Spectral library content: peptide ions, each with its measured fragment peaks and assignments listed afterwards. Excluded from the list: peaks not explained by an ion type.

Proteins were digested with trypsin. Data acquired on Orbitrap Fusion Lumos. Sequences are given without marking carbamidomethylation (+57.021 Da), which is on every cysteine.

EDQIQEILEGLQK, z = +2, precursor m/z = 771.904
pic 101.071 intensité 0.536 = immonium Q,
pic 129.102 intensité 0.109 = y1-H2O,
pic 130.086 intensité 0.056 = y1-NH3,
pic 147.112 intensité 0.140 = y1,
pic 214.154 intensité 0.092 = int(QI-CO),
pic 217.080 intensité 0.059 = a2,
pic 227.066 intensité 0.367 = b2-H2O,
pic 240.099 intensité 0.072 = int(QE-H2O),
pic 242.150 intensité 0.185 = int(QI),
pic 243.133 intensité 0.080 = int(EI),
pic 244.092 intensité 0.360 = int(DQ),
pic 245.076 intensité 0.071 = b2,
pic 257.161 intensité 0.156 = y2-H2O,
pic 258.108 intensité 0.180 = int(QE),
pic 258.144 intensité 0.235 = y2-NH3,
pic 275.171 intensité 0.210 = y2,
pic 300.155 intensité 0.114 = int(LEG),
pic 345.140 intensité 0.146 = a3,
pic 353.181 intensité 0.114 = int(IQE-H2O),
pic 355.124 intensité 1.000 = b3-H2O,
pic 371.191 intensité 0.126 = int(IQE),
pic 373.135 intensité 0.782 = b3,
pic 388.256 intensité 0.096 = y3,
pic 413.239 intensité 0.104 = int(ILEG),
pic 445.275 intensité 0.764 = y4,
pic 468.209 intensité 0.153 = b4-H2O,
pic 486.221 intensité 0.102 = b4,
pic 556.308 intensité 0.113 = y5-H2O,
pic 574.318 intensité 0.384 = y5,
pic 687.402 intensité 0.692 = y6,
pic 725.303 intensité 0.166 = b6-H2O,
pic 743.314 intensité 0.070 = b6,
pic 800.490 intensité 0.369 = y7,
pic 911.508 intensité 0.171 = y8-H2O,
pic 929.530 intensité 0.627 = y8,
pic 1039.578 intensité 0.096 = y9-H2O,
pic 1040.557 intensité 0.563 = y9-NH3,
pic 1057.587 intensité 0.742 = y9,
pic 1170.673 intensité 0.309 = y10
Probability: 99%

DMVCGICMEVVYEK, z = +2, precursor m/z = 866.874
pic 129.102 intensité 0.092 = y1-H2O,
pic 130.086 intensité 0.069 = y1-NH3,
pic 133.043 intensité 0.261 = immonium C(cam),
pic 136.075 intensité 0.092 = immonium Y,
pic 147.112 intensité 0.179 = y1,
pic 218.059 intensité 0.217 = int(CG),
pic 219.079 intensité 1.000 = a2,
pic 229.119 intensité 0.049 = int(EV),
pic 232.110 intensité 0.046 = int(VC-CO),
pic 247.074 intensité 0.932 = b2,
pic 258.145 intensité 0.192 = y2-H2O,
pic 260.106 intensité 0.126 = int(VC),
pic 274.121 intensité 0.105 = int(IC),
pic 276.156 intensité 0.246 = y2,
pic 292.078 intensité 0.082 = int(CM),
pic 317.127 intensité 0.061 = int(VCG),
pic 328.133 intensité 0.049 = b3-H2O,
pic 331.143 intensité 0.224 = int(CGI),
pic 346.144 intensité 0.215 = b3,
pic 360.161 intensité 0.095 = int(MEV),
pic 421.120 intensité 0.289 = int(CME),
pic 439.218 intensité 0.525 = y3,
pic 491.174 intensité 0.075 = int(CGIC),
pic 520.189 intensité 0.218 = int(CMEV),
pic 538.285 intensité 0.386 = y4,
pic 637.359 intensité 0.120 = y5,
pic 676.267 intensité 0.052 = b6,
pic 766.392 intensité 0.095 = y6,
pic 897.448 intensité 0.164 = y7,
pic 1057.465 intensité 0.397 = y8,
pic 1170.548 intensité 0.083 = y9,
pic 1227.580 intensité 0.355 = y10,
pic 1387.607 intensité 0.164 = y11
Probability: 99%

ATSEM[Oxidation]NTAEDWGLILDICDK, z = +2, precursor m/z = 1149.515
pic 129.102 intensité 0.051 = y1-H2O,
pic 130.086 intensité 0.042 = y1-NH3,
pic 133.043 intensité 0.049 = immonium C(cam),
pic 145.097 intensité 0.042 = a2,
pic 147.113 intensité 0.100 = y1,
pic 155.081 intensité 0.054 = b2-H2O,
pic 173.092 intensité 0.049 = b2,
pic 198.087 intensité 0.050 = int(NT-H2O),
pic 216.096 intensité 0.054 = int(NT),
pic 217.082 intensité 0.049 = int(SE),
pic 242.114 intensité 0.096 = b3-H2O,
pic 262.085 intensité 0.116 = int(M[Oxidation]N),
pic 262.139 intensité 0.214 = y2,
pic 276.064 intensité 0.099 = int(CD),
pic 277.086 intensité 0.050 = int(EM[Oxidation]),
pic 284.196 intensité 0.052 = int(GLI),
pic 342.202 intensité 0.099 = int(ILD),
pic 345.124 intensité 0.037 = int(M[Oxidation]NT-H2O),
pic 346.108 intensité 0.055 = int(SEM[Oxidation]-H2O),
pic 363.134 intensité 0.078 = int(M[Oxidation]NT),
pic 364.119 intensité 0.070 = int(SEM[Oxidation]),
pic 371.154 intensité 0.093 = b4-H2O,
pic 404.160 intensité 0.090 = y3-H2O,
pic 405.143 intensité 0.038 = y3-NH3,
pic 422.170 intensité 1.000 = y3,
pic 455.285 intensité 0.049 = int(LILD),
pic 470.273 intensité 0.047 = int(WGLI),
pic 472.215 intensité 0.102 = int(DWGL),
pic 518.191 intensité 0.077 = b5-H2O,
pic 535.255 intensité 0.628 = y4,
pic 650.280 intensité 0.739 = y5,
pic 733.276 intensité 0.044 = b7-H2O,
pic 751.287 intensité 0.058 = b7,
pic 763.364 intensité 0.900 = y6,
pic 804.312 intensité 0.095 = b8-H2O,
pic 876.452 intensité 0.422 = y7,
pic 989.530 intensité 0.120 = y8,
pic 1046.552 intensité 0.441 = y9,
pic 1232.639 intensité 0.278 = y10,
pic 1347.652 intensité 0.164 = y11,
pic 1476.691 intensité 0.141 = y12,
pic 1547.743 intensité 0.195 = y13
Probability: 99%